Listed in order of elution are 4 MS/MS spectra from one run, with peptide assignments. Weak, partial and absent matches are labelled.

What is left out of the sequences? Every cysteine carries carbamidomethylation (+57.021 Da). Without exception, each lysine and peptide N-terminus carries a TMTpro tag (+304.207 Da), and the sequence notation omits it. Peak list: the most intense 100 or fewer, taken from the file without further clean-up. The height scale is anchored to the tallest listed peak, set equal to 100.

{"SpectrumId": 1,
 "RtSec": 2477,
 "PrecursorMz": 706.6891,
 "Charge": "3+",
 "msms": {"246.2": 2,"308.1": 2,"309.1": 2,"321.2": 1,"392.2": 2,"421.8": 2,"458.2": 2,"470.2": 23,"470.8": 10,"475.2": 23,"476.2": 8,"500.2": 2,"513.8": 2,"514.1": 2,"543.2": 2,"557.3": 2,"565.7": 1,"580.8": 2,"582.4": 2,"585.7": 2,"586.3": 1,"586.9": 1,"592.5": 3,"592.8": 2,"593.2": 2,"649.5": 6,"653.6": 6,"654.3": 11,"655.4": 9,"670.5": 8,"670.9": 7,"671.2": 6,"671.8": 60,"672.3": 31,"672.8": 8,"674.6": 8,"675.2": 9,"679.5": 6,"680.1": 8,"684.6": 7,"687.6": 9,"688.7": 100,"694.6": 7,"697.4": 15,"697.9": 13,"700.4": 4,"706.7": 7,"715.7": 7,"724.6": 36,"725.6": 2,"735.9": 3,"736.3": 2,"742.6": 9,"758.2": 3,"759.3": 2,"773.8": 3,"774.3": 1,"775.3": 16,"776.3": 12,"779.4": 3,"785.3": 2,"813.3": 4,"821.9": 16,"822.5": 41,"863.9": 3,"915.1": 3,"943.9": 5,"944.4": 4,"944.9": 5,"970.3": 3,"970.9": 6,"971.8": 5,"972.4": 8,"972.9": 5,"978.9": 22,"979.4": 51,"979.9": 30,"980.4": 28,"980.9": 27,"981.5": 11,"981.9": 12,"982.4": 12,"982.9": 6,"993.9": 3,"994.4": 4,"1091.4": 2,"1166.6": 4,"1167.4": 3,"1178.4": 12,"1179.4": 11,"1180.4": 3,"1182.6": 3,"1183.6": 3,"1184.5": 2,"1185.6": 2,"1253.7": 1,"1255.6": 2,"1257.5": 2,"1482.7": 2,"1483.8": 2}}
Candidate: SKDSSGGDQGDWNR picked at isotope +1, confident
PTMs: only the fixed ones
Theoretical neutral mass: 2116.0431 Da
Explained intensity: 21%
Order not shown by the fragments: S1-D3, G6-D8, G10-D11
Fragment annotation:
671.8,b8^2
475.2,y3
470.2,b3^2
821.9,b11^2
775.3,y6
1178.4,y11
1179.4,y11 13C
972.4,b13^2
476.2,y3 13C
915.1,b12^2
735.9,b9^2
557.3,b5^2
458.2,y3-17
1091.4,y10

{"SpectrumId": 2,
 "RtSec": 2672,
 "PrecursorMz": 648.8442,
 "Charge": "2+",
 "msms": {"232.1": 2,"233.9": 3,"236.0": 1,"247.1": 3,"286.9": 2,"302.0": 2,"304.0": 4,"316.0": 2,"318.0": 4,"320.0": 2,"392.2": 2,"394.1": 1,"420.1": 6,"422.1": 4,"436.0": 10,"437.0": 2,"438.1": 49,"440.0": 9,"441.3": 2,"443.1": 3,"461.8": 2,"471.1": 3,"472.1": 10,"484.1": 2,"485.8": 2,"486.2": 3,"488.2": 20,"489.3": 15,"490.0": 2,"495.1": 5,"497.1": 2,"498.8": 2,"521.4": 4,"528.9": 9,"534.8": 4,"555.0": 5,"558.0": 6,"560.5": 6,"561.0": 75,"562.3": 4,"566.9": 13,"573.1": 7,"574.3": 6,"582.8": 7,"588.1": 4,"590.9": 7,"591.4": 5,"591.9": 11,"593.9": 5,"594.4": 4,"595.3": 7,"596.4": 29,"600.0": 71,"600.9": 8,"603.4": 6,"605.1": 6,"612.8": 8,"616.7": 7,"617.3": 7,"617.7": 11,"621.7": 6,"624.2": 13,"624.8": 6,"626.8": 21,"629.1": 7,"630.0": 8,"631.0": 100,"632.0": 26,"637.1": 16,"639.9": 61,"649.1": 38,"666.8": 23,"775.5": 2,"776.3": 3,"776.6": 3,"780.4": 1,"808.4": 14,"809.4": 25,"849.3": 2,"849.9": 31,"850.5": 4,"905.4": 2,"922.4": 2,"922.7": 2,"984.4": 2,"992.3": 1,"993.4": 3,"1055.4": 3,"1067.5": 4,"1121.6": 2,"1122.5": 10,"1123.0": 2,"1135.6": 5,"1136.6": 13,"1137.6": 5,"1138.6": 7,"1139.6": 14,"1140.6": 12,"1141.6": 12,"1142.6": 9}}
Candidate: SEATDLAER picked at isotope +1, unlikely; else DTSAEAIER picked at isotope +1, unlikely
Another sequence also explains some of the peaks.
Fragment annotation (best match):
488.2,y4
808.4,b5
603.4,y5
304.0,y2
521.4,b2
1121.6,b8

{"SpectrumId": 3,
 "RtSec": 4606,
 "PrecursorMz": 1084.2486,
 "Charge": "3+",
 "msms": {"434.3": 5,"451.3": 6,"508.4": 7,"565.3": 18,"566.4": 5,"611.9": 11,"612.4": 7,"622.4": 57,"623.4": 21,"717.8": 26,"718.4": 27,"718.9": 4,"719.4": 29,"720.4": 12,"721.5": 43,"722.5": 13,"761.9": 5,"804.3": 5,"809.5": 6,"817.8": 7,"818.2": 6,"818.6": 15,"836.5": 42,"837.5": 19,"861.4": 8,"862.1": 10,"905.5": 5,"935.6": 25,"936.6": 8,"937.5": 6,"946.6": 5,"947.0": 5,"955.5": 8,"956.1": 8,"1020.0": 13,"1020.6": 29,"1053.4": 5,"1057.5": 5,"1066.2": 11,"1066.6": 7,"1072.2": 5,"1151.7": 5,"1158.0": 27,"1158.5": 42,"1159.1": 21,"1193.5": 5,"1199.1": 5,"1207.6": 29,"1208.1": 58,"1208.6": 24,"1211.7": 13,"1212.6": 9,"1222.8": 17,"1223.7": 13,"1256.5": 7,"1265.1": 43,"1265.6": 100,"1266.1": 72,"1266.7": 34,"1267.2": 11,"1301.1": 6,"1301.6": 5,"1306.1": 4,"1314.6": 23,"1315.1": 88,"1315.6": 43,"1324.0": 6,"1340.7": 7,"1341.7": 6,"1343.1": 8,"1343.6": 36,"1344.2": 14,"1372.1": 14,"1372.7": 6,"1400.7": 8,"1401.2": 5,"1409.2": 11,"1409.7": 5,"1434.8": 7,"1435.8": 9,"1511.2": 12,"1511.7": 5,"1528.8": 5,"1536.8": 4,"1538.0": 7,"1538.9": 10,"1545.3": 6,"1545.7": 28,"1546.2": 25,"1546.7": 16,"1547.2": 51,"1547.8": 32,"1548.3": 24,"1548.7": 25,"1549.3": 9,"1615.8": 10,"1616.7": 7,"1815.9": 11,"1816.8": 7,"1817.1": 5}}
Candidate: EGLDKAPDSLSSTEEFVDVGGGK picked at isotope +1, confident
PTMs: only the fixed ones
Theoretical neutral mass: 3248.7234 Da
Explained intensity: 54%
Order not shown by the fragments: G2-D4, P7-D8, S9-L10, S12-T13, E15-F16
Fragment annotation:
1265.6,b18^2
1315.1,b19^2
1266.1,y19^2
1208.1,b17^2
622.4,y4
721.5,y5
836.5,y6
1158.5,b16^2
1343.6,b20^2
719.4,b4
718.4,b8^2
935.6,y7
623.4,y4 13C
837.5,y6 13C
565.3,y3
1222.8,b6
1372.1,b21^2 or y21-17^2
1020.0,b14^2
1211.7,y9
1223.7,b6 13C
722.5,y5 13C
720.4,b4 13C
1815.9,y15
611.9,b6^2
1409.2,y22^2
1615.8,y13
1212.6,y9 13C
861.4,b11^2
936.6,y7 13C
955.5,b13^2
1816.8,y15 13C
1434.8,b8
1340.7,y10
508.4,y2
1616.7,y13 13C
818.2,b10^2
451.3,y1
1341.7,y10 13C
566.4,y3 13C
946.6,b13-18^2
1151.7,b5
1528.8,y12
1511.7,y12-17

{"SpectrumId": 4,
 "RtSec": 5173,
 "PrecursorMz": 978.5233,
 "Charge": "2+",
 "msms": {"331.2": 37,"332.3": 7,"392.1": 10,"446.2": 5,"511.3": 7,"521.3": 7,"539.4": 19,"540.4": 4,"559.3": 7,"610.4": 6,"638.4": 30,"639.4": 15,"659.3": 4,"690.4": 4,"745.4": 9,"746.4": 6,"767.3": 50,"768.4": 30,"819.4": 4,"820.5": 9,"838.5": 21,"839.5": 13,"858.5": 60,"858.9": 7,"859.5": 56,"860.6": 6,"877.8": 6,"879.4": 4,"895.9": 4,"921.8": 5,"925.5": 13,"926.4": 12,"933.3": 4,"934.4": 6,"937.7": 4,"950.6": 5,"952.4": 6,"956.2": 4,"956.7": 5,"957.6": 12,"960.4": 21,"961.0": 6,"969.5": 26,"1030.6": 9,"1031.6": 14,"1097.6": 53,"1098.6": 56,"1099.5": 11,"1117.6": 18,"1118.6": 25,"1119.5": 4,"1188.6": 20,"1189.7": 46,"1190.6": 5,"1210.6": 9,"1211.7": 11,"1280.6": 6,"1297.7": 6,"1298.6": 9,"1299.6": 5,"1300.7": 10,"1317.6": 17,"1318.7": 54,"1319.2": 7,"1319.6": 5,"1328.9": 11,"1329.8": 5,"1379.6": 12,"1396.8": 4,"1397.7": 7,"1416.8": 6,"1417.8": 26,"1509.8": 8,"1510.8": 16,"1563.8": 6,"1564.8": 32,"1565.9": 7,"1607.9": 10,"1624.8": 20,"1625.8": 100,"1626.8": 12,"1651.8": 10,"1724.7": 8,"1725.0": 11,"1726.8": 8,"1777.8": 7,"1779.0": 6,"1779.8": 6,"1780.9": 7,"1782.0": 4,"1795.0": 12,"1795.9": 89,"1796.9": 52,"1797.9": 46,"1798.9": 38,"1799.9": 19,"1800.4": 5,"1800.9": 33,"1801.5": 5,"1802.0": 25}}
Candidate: SFVEASGDLSVLDVGR picked at isotope +1, confident
PTMs: only the fixed ones
Theoretical neutral mass: 1954.0332 Da
Explained intensity: 34%
Order not shown by the fragments: G7-D8, V14-G15
Fragment annotation:
858.5,y8
1097.6,b8
767.3,b4
331.2,y3
768.4,b4 13C
638.4,b3
838.5,b5
1624.8,b13
1188.6,y12
539.4,b2
1117.6,y11
1317.6,y13
639.4,b3 13C
839.5,b5 13C
925.5,b6
392.1,b1
1300.7,y13-17
1030.6,y10
1210.6,b9
745.4,y7
820.5,b5-18
1509.8,b12
559.3,y5
1780.9,b15
521.3,b2-18
511.3,a2
1280.6,b10-17
1297.7,b10
1416.8,y14
1563.8,y15
610.4,a3
446.2,y4
1782.0,b15 13C
659.3,y13^2
540.4,b2 13C
1396.8,b11

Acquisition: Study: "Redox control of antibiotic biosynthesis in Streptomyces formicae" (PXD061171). Organism: Streptomyces formicae. Sample details: material: whole-cell biomass; medium: SFM agar; time: 5 days growth. Enzymatic digestion was performed using trypsin. The peptide ions were fragmented by CID; the mass spectrometer was Orbitrap Eclipse. Expect fragment mass errors of up to 0.5 m/z.